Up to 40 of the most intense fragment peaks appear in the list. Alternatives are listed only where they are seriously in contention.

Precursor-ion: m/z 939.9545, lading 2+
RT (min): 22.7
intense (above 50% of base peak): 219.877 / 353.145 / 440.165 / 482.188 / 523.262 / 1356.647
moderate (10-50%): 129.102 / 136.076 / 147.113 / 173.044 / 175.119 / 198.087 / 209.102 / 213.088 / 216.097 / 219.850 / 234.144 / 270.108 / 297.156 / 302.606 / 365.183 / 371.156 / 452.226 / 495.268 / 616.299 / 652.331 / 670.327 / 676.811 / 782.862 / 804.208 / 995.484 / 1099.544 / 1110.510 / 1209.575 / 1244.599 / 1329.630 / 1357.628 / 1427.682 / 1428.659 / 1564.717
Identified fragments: 147.113 (y1) | 234.144 (y2) | 365.183 (y3) | 652.331 (y6) | 995.484 (y10) | 1110.510 (y11) | 1209.575 (y12) | 1356.647 (y13) | 1427.682 (y14) | 1564.717 (y15) | 782.862 (y15^2) | 216.097 (b2) | 452.226 (b4) | 523.262 (b5) | 670.327 (b6) | 129.102 (y1-18) | 198.087 (b2-18) | 297.156 (b3-18) | 495.268 (a5) | 209.102 (int(HA))
Candidate sequences:
1. NTVHAFVDSGAQSSIMSK: 0.99
Formula: C79H127N23O28S
Theoretical neutral mass: 1877.8942 Da
Matched intensity: 46%
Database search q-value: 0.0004
Species: Plasmodium falciparum
Stretches of unproven order: N1-T2, S9-Q12, S13-I15

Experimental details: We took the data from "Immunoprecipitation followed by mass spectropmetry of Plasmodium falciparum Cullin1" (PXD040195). The biological material was derived from Plasmodium falciparum 3D7. Recorded for this sample: material: parasite lysate (asexual erythrocytic stages); genotype: PfCullin-1 GFP knock-in; treatment: GFP-Trap immunoprecipitation; time: asynchronous culture; medium: RPMI 1640-albumax with human erythrocytes; extract: GFP-Trap eluate, in-gel tryptic digest. The protease used was trypsin. Instrument and fragmentation method: Q Exactive HF, HCD.